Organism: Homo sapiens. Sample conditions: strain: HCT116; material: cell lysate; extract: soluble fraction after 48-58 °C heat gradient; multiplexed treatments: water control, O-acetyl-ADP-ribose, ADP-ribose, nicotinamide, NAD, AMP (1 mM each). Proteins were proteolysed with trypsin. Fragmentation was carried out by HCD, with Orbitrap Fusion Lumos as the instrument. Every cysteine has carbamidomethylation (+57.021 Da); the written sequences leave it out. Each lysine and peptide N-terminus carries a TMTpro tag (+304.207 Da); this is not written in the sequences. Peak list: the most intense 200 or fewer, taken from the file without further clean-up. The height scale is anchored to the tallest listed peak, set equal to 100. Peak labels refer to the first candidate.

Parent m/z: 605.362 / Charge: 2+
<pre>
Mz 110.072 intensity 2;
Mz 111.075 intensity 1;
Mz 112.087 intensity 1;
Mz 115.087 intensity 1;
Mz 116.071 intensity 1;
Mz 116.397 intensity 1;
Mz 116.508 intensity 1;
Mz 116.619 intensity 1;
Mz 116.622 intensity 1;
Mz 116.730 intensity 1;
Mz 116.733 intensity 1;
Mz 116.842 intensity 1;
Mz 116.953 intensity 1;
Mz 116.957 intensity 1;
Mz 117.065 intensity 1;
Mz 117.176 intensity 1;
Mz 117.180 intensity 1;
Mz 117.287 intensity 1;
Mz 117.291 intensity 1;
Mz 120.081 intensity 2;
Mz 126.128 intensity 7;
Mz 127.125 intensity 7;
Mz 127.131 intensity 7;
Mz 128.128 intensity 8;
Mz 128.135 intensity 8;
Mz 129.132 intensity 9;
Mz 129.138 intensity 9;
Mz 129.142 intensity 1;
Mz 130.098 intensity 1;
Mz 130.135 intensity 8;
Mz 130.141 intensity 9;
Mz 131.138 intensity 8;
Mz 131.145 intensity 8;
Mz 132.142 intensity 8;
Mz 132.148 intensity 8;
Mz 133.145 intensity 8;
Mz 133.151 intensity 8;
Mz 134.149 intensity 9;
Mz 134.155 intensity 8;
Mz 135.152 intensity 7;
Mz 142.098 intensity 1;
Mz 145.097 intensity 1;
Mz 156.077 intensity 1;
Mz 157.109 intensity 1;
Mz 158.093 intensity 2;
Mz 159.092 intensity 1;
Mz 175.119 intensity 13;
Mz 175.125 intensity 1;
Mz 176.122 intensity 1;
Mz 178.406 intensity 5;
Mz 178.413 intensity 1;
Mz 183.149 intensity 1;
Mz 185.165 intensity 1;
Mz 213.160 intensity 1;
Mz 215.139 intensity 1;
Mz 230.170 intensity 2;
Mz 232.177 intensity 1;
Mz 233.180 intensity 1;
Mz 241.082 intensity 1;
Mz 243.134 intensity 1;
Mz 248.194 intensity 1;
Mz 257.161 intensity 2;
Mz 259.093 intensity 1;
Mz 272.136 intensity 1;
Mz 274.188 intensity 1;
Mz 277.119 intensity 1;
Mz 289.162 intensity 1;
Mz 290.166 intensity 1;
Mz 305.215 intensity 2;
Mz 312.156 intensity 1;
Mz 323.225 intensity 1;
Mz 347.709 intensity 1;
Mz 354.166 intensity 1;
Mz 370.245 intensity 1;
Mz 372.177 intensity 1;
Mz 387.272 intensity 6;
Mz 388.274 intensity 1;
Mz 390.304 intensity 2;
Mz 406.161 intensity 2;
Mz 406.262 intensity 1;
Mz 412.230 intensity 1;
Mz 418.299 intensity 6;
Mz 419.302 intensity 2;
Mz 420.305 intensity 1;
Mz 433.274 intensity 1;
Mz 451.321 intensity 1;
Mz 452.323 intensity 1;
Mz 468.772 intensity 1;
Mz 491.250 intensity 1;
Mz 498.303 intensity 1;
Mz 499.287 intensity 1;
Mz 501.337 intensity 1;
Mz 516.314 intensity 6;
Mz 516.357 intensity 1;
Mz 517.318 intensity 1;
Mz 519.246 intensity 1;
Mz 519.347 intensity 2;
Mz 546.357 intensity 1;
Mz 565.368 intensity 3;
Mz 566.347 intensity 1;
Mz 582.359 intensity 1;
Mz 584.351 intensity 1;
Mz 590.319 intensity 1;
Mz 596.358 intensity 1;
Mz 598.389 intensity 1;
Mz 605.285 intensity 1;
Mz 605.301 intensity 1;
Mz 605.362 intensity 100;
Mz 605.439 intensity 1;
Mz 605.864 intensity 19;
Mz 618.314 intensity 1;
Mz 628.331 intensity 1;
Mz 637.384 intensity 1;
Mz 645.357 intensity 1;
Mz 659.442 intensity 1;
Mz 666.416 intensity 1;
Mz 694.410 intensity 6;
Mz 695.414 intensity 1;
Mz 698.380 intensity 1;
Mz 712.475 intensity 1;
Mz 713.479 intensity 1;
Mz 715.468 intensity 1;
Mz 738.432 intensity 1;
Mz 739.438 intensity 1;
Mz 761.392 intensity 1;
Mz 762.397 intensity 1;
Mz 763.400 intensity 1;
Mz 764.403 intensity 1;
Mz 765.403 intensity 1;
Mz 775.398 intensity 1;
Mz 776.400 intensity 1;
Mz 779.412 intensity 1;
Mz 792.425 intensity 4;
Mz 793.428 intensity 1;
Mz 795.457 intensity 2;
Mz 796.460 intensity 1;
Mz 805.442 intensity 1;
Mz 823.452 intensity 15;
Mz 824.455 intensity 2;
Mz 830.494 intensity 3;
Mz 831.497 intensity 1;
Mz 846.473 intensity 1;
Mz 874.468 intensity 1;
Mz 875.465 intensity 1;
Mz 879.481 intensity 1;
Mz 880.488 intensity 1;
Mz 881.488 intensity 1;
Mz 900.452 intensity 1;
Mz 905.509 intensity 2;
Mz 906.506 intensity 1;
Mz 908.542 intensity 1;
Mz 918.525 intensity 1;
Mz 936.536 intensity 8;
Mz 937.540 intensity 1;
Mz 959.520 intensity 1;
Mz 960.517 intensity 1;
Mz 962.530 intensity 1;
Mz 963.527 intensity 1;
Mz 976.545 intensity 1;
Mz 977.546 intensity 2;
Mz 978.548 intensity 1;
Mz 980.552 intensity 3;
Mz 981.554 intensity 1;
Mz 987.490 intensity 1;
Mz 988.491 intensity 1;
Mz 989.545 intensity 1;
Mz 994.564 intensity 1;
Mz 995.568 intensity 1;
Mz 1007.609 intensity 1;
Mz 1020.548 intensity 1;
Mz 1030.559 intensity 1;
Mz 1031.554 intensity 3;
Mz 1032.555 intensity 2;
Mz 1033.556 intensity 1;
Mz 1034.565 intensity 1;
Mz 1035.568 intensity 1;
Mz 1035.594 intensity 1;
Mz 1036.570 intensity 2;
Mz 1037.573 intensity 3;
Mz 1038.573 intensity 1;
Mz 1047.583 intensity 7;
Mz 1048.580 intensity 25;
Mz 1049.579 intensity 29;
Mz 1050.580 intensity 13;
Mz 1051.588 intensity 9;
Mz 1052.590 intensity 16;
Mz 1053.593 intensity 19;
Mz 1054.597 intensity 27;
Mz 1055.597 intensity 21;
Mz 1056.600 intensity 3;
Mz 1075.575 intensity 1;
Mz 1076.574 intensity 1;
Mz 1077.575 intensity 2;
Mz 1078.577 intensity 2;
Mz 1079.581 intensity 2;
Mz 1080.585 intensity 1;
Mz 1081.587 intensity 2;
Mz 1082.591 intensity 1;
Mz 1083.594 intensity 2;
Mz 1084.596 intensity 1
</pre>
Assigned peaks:
  175.119 y1
  274.188 y2
  387.272 y3
  516.314 y4
  645.357 y5
  792.425 y6
  418.299 b1
  565.368 b2
  694.410 b3
  823.452 b4
  936.536 b5
  157.109 y1-18
  158.093 y1-17
  257.161 y2-17
  370.245 y3-17
  498.303 y4-18
  499.287 y4-17
  628.331 y5-17
  775.398 y6-17
  805.442 b4-18
  918.525 b5-18
  390.304 a1
  666.416 a3
  795.457 a4
  908.542 a5
  596.358 prec-18^2
  605.362 prec^2
  354.166 EEL-18 internal
  372.177 EEL internal
  406.161 FEE internal
  519.246 FEEL internal
  112.087 immonium R-17
  120.081 immonium F
  305.215 tag ion
  126.128 tag reporter
  127.125 tag reporter
  127.131 tag reporter
  128.128 tag reporter
  128.135 tag reporter
  129.132 tag reporter
  129.138 tag reporter
  129.142 tag reporter
  130.135 tag reporter
  130.141 tag reporter
  131.138 tag reporter
  131.145 tag reporter
  132.142 tag reporter
  132.148 tag reporter
  133.145 tag reporter
  133.151 tag reporter
  134.149 tag reporter
  134.155 tag reporter
  135.152 tag reporter
  176.122 y1 13C
  388.274 y3 13C
  419.302 b1 13C
  420.305 b1 13C2
  517.318 y4 13C
  605.864 prec^2 13C
  695.414 b3 13C
  776.400 y6-17 13C
  793.428 y6 13C
  796.460 a4 13C
  824.455 b4 13C
  937.540 b5 13C
Peptide call: LFEELVR (99%)
PTMs: only the fixed ones | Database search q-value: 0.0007 | Protein: Isoform M1 of Pyruvate kinase PKM (PKM, P14618-2) | Residues: 394-400 | Order not fixed by the main ion series: none